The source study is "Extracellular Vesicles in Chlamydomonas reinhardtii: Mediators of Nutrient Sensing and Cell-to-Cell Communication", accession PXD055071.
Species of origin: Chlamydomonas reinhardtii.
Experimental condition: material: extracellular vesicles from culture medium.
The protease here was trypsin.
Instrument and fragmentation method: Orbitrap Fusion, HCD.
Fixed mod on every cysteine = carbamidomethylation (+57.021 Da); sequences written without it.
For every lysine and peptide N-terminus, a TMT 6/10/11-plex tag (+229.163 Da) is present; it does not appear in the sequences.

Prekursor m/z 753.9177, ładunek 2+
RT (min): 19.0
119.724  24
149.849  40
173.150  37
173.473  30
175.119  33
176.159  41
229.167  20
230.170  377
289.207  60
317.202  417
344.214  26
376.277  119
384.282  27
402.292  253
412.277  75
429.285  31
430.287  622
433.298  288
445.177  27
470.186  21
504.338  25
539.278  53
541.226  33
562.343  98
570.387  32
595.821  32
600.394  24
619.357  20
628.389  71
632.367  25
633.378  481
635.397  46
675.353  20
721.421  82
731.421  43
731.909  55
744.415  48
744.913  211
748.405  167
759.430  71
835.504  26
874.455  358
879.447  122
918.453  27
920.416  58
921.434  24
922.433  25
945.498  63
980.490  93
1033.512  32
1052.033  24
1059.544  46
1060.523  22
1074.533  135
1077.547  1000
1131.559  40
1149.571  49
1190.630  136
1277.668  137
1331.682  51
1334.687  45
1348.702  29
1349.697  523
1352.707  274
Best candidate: SLPTMDAEGK
Confidence: very high, 99%
Modified residues: only the fixed ones | Chemical formula: C59[13C]8H113N13[15N]2O21S | Monoisotopic mass: 1505.8165 Da | Precursor mass error: +2.9 ppm | Intensity explained: 72% | Bond coverage: 9 of 9 | Stretches of unproven order: none
Peak labels: 376.277 -> y1, 433.298 -> y2, 562.343 -> y3, 633.378 -> y4, 748.405 -> y5, 879.447 -> y6, 980.490 -> y7, 1077.547 -> y8, 539.278 -> y8²⁺, 1190.630 -> y9, 595.821 -> y9²⁺, 317.202 -> b1, 430.287 -> b2, 628.389 -> b4, 759.430 -> b5, 874.455 -> b6, 945.498 -> b7, 1074.533 -> b8, 1131.559 -> b9, 1059.544 -> y8-H2O, 1060.523 -> y8-NH3, 412.277 -> b2-H2O, 289.207 -> a1, 402.292 -> a2, 600.394 -> a4, 744.913 -> parent-H2O²⁺, 445.177 -> int PTMD, 230.170 -> intact tag